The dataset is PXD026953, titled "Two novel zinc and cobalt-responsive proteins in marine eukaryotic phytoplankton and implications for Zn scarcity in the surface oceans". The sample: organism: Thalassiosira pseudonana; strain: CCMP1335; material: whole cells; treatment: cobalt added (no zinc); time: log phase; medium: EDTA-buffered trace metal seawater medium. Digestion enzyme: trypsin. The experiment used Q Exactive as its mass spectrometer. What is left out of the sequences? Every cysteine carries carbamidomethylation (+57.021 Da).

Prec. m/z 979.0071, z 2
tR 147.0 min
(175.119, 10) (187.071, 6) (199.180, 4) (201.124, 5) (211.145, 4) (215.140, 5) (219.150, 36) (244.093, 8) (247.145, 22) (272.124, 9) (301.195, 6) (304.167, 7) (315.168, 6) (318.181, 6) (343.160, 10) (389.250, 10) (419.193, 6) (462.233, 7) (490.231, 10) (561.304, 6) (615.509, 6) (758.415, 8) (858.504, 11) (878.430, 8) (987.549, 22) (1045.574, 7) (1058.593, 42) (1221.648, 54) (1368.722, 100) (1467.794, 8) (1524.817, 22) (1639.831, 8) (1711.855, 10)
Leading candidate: FVADGVFYAELNELLTR
Estimated probability: 99%
Modified residues: none
Elemental formula: C91H137N21O27
Precursor error: +0.2 ppm
Cleavages seen: 11 of 16
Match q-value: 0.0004
Source protein: 40S ribosomal protein S3 (THAPSDRAFT_28049, B8C0D4)
Position in protein: 15-31
Observed mass: 1956.000 Da
Order not fixed by the main ion series: F1-V2, L11-L14, L15-T16
Peak assignments:
y1: 175.119
y3: 389.250
y7: 858.504
y8: 987.549
y9: 1058.593
y10: 1221.648
y11: 1368.722
y12: 1467.794
y13: 1524.817
y14: 1639.831
b2: 247.145
b3: 318.181
b5: 490.231
a2: 219.150
a5: 462.233
int. AD: 187.071
int. LT: 215.140
int. NE: 244.093
int. DGV: 272.124
int. GVF: 304.167
int. VADG: 343.160
int. DGVF: 419.193